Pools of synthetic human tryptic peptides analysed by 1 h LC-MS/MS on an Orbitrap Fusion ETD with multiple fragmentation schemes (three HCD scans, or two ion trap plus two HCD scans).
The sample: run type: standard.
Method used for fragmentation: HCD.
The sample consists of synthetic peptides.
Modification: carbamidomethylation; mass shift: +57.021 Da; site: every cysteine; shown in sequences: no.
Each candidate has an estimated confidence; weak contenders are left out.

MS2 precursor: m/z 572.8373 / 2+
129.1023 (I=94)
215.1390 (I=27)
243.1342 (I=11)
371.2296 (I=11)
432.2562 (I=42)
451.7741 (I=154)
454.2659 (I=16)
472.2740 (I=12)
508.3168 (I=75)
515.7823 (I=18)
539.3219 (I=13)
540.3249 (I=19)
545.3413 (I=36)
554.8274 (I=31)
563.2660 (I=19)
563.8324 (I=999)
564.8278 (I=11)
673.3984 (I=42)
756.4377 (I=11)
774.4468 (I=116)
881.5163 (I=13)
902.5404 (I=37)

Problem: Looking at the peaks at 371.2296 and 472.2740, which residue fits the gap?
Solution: Difference 101.0444, in line with threonine (T) (residue mass 101.0477).

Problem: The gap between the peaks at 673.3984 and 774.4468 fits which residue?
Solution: Difference 101.0484, in line with threonine (T) (residue mass 101.0477).

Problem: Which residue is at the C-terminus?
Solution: It is arginine (R).

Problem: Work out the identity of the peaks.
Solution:
432.26 y4
545.34 y5
673.40 y6
774.45 y7
902.54 y8
451.77 y8^2
508.32 y9^2
243.13 b2
371.23 b3
472.27 b4
756.44 y7-18
454.27 b4-18
215.14 a2
563.83 parent-18^2

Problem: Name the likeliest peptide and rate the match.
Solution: EIKTQLSLGR
ID confidence: almost certain, 99%

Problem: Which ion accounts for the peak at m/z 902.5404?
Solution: The peak at m/z 902.5404 is y8: the last 8 residues (KTQLSLGR), charge 1+.

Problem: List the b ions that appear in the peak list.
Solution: b2, b3 and b4.